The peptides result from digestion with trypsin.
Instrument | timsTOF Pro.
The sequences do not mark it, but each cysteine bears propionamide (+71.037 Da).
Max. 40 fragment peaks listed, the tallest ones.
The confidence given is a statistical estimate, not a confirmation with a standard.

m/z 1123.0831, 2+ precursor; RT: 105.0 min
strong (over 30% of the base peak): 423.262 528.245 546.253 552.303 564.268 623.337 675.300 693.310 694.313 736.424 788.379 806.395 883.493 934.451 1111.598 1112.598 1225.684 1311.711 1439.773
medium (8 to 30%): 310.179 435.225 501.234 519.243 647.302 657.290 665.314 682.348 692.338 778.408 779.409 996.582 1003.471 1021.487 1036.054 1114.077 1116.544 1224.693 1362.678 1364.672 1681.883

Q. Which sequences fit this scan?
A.
#1 SSLFEELQSLDIFLAELYK	99%

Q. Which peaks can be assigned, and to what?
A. 1311.711 (y11) | 806.395 (b7) | 693.310 (b6) | 883.493 (y7) | 1439.773 (y12) | 623.337 (y5) | 564.268 (b5) | 546.253 (b5-H2O) | 788.379 (b7-H2O) | 736.424 (y6) | 423.262 (y3) | 1112.598 (y9 13C) | 675.300 (b6-H2O) | 1111.598 (y9) | 934.451 (b8) | 552.303 (y4) | 1021.487 (b9) | 435.225 (b4) | 1116.544 (b10-H2O) | 1224.693 (y10) | 1114.077 (prec-H2O++) | 519.243 (int LFEE) | 310.179 (y2) | 665.314 (a6) | 1003.471 (b9-H2O) | 996.582 (y8) | 1681.883 (y14) | 1362.678 (b12) | 1036.054 (y17++)

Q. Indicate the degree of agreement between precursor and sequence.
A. The calculated value is m/z 1123.0856, and the resulting error is -2.2 ppm.